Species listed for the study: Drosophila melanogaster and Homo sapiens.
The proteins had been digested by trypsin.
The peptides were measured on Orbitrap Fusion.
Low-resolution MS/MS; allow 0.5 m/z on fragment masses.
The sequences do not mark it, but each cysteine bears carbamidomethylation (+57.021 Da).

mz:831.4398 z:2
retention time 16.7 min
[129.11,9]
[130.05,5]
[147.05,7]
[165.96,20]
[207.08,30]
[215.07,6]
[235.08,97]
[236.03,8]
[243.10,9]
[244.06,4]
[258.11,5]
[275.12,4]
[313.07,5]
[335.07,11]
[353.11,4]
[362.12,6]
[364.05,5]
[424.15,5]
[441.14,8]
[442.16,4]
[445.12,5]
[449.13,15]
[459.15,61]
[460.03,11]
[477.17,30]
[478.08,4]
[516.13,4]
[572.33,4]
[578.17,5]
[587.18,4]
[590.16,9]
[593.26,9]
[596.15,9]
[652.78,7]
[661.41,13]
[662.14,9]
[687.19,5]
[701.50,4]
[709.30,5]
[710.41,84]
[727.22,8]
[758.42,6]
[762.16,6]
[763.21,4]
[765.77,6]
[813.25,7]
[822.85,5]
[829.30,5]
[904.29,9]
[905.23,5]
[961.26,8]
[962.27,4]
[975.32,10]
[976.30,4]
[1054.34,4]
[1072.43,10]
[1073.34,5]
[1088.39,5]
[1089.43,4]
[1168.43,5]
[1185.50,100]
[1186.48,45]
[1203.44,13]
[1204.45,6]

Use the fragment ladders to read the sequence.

The precursor at m/z 831.4398, charge 2+, has a neutral mass of 1660.865 Da.

The y ladder begins at 19.018 (water plus a proton) and is read from the C-terminus:
y1 147.05: +128.03 = K/Q
y2 275.12: +128.07 = K/Q
y3 362.12: +87.00 = S
y4 459.15: +97.03 = P
y5 590.16: +131.01 = M
y7 762.16: +172.00 = maybe A + T, or D + G; order not shown
y9 904.29: +142.13 = possibly A + A
y10 975.32: +71.03 = A
y11 1088.39: +113.07 = L/I
y12 1185.50: +97.11 = P
MH+ minus the last y ion: 476.37 = a gap (residues unknown)

b ladder as read from the N-terminus, with a proton (1.007) as the base:
b2 243.10: +242.09 = maybe E + L/I, or K/Q + N; order not shown
b4 477.17: +234.07 = maybe A + Y, or F + S, or H + P, or M(+15.99) + S; order not shown
b6 687.19: +210.02 = maybe L/I + P; order not shown
b8 829.30: +142.11 = possibly A + A
b? 1072.43: +243.13 = maybe D + K/Q, or E + N, or G + W, or R + S; order not shown
b? 1203.44: +131.01 = M

From b 829.30, y 904.29 and the neutral mass: 70.71 = A
From b 829.30, y 762.16 and the neutral mass: 71.42 = A

From these steps alone: <gap 242.09><gap 234.07>PLAAA<gap 172.00>MPS(K/Q)(K/Q). L = Leu or Ile.

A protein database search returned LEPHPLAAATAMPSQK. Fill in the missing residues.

LE accounts for the 242.09 gap (calc. 242.127).
PH accounts for the 234.07 gap (calc. 234.112).
TA accounts for the 172.00 gap (calc. 172.085).
Peptide mass: 1660.861 Da (calculated).

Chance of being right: 99%
Fragment matches: {"y1": 147.05, "y2": 275.12, "y3": 362.12, "y4": 459.15, "y5": 590.16, "y7": 762.16, "y9": 904.29, "y10": 975.32, "y11": 1088.39, "y12": 1185.50, "y13 2+": 662.14, "y14 2+": 710.41, "b2": 243.10, "b4": 477.17, "b6": 687.19, "b8": 829.30, "b11": 1072.43, "b12": 1203.44, "y2-NH3": 258.11, "y4-H2O": 441.14, "y12-NH3": 1168.43, "a2": 215.07, "a4": 449.13, "y1-H2O or y2-H2O 2+": 129.11, "y12 2+ or b12-H2O 2+": 593.26, "y4 13C": 460.03, "b4 13C": 478.08, "y9 13C": 905.23, "y10 13C": 976.30, "b11 13C": 1073.34, "y11 13C": 1089.43, "y12 13C": 1186.48, "b12 13C": 1204.45}